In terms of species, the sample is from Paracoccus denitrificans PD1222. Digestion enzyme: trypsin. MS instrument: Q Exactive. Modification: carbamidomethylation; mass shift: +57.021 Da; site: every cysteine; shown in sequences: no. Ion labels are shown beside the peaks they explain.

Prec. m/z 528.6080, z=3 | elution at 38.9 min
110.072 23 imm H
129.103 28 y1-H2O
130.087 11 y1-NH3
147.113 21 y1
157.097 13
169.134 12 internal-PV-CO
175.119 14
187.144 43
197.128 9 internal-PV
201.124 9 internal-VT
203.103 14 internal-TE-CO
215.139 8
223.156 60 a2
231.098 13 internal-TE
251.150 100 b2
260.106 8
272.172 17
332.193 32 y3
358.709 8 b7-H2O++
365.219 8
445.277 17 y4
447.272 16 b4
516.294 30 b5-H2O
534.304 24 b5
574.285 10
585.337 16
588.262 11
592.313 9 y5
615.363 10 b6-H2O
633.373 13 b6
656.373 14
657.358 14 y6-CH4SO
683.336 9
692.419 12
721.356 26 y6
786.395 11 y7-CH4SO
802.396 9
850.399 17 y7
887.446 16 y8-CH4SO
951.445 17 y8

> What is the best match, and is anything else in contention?
HIPVSVTEEM[Oxidation]IGQK, probability 0.99